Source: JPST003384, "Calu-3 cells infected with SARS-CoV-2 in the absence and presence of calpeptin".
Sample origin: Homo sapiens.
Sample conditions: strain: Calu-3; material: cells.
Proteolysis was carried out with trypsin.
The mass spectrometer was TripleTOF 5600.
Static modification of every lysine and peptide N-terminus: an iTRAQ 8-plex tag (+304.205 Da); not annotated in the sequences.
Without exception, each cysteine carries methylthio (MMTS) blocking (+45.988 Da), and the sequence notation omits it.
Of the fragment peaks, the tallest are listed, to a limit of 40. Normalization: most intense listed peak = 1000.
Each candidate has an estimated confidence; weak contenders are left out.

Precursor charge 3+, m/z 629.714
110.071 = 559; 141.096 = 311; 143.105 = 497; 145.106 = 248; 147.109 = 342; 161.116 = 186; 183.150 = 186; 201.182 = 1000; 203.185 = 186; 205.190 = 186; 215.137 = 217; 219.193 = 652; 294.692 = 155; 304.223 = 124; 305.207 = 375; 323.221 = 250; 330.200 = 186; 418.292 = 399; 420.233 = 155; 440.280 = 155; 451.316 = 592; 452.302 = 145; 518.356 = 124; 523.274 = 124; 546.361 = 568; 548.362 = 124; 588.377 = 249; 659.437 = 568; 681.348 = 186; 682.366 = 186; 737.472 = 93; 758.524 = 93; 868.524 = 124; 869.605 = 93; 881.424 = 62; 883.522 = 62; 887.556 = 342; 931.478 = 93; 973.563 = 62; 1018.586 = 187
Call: LQIVEMPLAHK - 99%
Modifications: only the fixed ones
Chemical formula: C72[13C]14H147N21[15N]2O21S
Intensity explained: 36%
Backbone bonds with an ion: 7 of 10
Species: Homo sapiens
Observed mass: 1886.120 Da
Order not fixed by the main ion series: V4-E5, P7-A9
Matched peaks:
ion	m/z
H immonium	110.071
y2++	294.692
b1	418.292
y1	451.316
a2	518.356
b2	546.361
y2	588.377
b3	659.437
b5	887.556
b6	1018.586